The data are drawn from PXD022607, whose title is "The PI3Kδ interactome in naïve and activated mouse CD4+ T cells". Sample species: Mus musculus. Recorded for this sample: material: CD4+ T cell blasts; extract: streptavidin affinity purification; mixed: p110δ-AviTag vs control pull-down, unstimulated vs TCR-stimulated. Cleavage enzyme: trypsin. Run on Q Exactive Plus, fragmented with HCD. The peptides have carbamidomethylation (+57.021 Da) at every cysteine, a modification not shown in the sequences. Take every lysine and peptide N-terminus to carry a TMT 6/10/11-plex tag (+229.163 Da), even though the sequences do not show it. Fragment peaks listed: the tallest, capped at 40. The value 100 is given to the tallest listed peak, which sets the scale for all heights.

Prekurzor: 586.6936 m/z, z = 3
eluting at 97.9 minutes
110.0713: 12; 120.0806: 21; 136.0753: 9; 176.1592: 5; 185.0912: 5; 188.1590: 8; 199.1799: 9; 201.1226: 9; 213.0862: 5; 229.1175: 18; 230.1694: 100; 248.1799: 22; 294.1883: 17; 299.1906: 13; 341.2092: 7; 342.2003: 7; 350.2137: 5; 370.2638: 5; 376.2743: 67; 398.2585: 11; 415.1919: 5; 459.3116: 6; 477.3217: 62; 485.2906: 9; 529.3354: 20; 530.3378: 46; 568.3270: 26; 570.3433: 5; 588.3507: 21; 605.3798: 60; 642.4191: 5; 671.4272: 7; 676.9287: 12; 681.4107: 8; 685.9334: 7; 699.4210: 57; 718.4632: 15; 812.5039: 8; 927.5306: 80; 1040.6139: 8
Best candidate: IEVIQN[+0.9840]LWRK
Estimated probability: 0.30
Could also be: -
Precursor neutral mass: 1757.059 Da
Labelled peaks: 230.1694 = intact tag, 342.2003 = internal EVI, 376.2743 = y1, 812.5039 = b5, 927.5306 = b6, 1040.6139 = b7